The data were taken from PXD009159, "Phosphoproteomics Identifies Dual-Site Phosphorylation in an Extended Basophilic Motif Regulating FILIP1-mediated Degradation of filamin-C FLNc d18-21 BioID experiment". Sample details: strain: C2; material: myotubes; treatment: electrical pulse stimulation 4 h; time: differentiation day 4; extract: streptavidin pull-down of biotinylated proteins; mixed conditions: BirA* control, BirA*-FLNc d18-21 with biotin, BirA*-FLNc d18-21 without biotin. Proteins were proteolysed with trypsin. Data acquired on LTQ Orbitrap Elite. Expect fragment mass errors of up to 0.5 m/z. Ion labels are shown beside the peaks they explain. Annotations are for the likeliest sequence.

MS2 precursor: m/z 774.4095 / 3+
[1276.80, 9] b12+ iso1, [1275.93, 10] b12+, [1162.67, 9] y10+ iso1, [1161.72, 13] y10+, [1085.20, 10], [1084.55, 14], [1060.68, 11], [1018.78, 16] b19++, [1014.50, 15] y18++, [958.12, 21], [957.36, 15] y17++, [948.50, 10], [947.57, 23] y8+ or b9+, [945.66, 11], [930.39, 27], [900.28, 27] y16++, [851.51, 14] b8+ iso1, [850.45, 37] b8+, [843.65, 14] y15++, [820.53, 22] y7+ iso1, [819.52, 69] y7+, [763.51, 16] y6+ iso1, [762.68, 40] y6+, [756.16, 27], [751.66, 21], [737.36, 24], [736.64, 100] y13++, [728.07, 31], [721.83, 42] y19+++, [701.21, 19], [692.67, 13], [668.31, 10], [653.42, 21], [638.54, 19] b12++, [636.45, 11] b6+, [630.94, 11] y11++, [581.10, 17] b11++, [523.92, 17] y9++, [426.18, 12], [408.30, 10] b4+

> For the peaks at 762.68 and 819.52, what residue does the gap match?
The residue mass of glycine (G) is 57.02, which matches the gap of 56.84.

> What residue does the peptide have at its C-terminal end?
Residue: lysine (K).

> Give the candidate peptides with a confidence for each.
SAK[Label:13C(6)15N(2)]LDIDVPNVDVQGPELHMK[Label:13C(6)15N(2)] (firm, 99%)

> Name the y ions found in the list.
y6, y7, y9, y10, y11, y13, y15, y16, y17, y18 and y19.

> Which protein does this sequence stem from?
AHNAK nucleoprotein (Ahnak, E9Q616), residues 855 to 875.

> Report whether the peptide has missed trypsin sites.
Count: 0.

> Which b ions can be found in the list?
b4, b6, b8, b11, b12 and b19.